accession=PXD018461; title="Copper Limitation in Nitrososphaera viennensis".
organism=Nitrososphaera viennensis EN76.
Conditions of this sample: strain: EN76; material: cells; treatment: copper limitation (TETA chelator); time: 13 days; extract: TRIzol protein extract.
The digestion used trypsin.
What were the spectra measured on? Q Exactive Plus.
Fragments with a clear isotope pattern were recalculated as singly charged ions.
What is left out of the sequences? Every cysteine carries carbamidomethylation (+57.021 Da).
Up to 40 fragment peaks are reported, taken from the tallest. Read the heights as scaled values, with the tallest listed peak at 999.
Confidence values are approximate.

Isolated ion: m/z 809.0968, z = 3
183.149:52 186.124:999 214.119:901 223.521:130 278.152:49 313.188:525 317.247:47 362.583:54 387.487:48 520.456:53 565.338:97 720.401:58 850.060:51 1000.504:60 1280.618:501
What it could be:
* NVVLPLSLATHPQWFIEMAMK, 90%
Modified residues: none | Molecular formula: C113H177N27O28S2 | Intensity explained: 84% | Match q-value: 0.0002 | Measured neutral mass: 2424.269 Da
Peak annotations: a(2) = 186.124, b(2) = 214.119, b(3) = 313.188, y(10) = 1280.618, y(17)++ = 1000.504, y(2) = 278.152